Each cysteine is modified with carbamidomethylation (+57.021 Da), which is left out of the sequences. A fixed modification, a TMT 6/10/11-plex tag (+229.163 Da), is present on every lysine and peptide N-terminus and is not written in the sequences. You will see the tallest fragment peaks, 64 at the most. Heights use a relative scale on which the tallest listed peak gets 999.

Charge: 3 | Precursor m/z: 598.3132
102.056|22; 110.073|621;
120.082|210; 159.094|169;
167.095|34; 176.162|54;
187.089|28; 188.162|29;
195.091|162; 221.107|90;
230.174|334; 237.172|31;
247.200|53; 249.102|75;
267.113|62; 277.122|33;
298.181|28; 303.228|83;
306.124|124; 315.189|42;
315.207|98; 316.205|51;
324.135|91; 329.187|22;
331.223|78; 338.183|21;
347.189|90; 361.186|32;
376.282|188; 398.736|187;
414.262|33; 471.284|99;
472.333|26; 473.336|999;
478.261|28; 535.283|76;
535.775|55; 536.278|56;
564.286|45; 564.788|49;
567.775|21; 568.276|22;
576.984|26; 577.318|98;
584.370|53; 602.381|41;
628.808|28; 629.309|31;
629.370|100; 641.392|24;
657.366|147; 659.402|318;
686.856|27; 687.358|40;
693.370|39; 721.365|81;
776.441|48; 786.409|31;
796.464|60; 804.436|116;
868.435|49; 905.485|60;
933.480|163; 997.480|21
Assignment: TM[+15.9949]GWFEHGEPK (prob. 99%)
Elemental formula: C76[13C]8H123N17[15N]2O22S | Monoisotopic mass: 1791.9020 Da | Share of listed intensity explained: 79% | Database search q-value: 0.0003 | Protein's organism: Desulfitobacterium hafniense | Observed mass: 1791.918 Da | Order taken from the database: none
Fragment assignments: y(1) = 376.282, y(2) = 473.336, y(2)(2+) = 237.172, y(3) = 602.381, y(4) = 659.402, y(5) = 796.464, y(5)(2+) = 398.736, b(1) = 331.223, b(2) = 478.261, b(3) = 535.283, b(4) = 721.365, b(5) = 868.435, b(6) = 997.480, b(7)(2+) = 567.775, y(3)-H2O = 584.370, y(4)-H2O = 641.392, b(2)-CH4SO = 414.262, b(3)-CH4SO = 471.284, b(4)-CH4SO = 657.366, b(5)-CH4SO = 804.436, b(6)-CH4SO = 933.480, a(1) = 303.228, a(4) = 693.370, parent-CH4SO(3+) = 576.984, internal-HG-CO = 167.095, internal-HG = 195.091, internal-EH-H2O = 249.102, internal-EH = 267.113, internal-FE = 277.122, internal-EHG-H2O = 306.124, internal-EHG = 324.135, imm(E) = 102.056, imm(H) = 110.073, imm(F) = 120.082, imm(W) = 159.094, intact tag = 230.174, b(7)(2+) 13C = 568.276

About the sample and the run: Organism of origin: Desulfitobacterium hafniense DCB-2. The sample: strain: DCB-2; material: cells; extract: OFF-Gel peptide fraction; fraction: 05. Proteins were cut into peptides with trypsin. Fragmentation by HCD; spectra measured on Orbitrap Fusion Lumos.